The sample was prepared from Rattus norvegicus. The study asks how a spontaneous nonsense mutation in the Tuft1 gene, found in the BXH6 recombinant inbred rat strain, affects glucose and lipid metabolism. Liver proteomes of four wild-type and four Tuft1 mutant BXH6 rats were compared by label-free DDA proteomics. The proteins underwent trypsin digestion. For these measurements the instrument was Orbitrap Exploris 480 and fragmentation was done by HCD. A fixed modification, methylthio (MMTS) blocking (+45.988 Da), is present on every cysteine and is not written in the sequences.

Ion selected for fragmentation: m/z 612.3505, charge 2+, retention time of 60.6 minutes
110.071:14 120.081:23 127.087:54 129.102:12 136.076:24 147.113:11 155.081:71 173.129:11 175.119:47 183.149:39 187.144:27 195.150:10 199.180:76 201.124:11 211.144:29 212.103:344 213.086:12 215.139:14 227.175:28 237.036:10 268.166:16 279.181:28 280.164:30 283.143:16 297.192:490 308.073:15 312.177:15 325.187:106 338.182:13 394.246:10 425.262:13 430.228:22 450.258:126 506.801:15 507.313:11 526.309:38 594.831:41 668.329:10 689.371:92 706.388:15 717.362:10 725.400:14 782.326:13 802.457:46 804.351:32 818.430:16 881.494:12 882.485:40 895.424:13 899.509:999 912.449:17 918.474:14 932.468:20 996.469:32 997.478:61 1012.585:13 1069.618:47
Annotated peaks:
y1 +R	175.12
y2 +H	312.18
y3 +L	425.26
y4 +T	526.31
y5 +Y	689.37
y6 +L	802.46
y7 +P	899.51
y7 2+	450.26
y8 +L	1012.59
y8 2+	506.80
y9 +G	1069.62
b2 +GP	155.08
b3 +G	212.10
b4 +L	325.19
y7-H2O	881.49
y7-NH3	882.49
a2	127.09
a4	297.19
int. LP-CO	183.15
int. TL-CO	187.14
int. LP	211.14
int. TL	215.14
int. PGL	268.17
int. PLYTLH	725.40
imm. H	110.07
imm. Y	136.08
Peptide candidates: {"GPGLPLYTLHR": "high"}
Share of listed intensity explained: 81%; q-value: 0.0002; Neutral mass: 1222.686 Da; Order taken from the database: G1-P2